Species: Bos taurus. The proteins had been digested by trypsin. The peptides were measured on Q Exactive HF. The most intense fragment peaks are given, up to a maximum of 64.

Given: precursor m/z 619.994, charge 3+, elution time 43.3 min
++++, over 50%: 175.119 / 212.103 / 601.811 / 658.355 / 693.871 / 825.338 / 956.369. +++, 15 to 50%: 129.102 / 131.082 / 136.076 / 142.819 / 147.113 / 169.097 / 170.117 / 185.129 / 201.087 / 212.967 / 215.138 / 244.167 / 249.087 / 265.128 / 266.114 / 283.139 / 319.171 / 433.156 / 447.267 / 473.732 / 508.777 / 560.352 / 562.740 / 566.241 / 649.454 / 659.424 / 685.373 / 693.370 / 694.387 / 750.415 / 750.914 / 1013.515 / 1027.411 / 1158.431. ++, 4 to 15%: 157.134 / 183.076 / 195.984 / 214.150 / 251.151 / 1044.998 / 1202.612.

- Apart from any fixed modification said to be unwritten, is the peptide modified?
  None.

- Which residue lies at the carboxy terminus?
  That is arginine (R).

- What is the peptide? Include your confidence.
  ASAELALGENNEVLKSGR, 99%

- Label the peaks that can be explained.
  131.082 a2; 175.119 y1; 212.103 b3-H2O; 319.171 y3; 447.267 y4; 508.777 y9 2+; 560.352 y5; 601.811 y11 2+; 658.355 y12 2+; 659.424 y6; 693.871 y13 2+; 750.415 y14 2+; 750.914 y14 2+ isotope; 1202.612 y11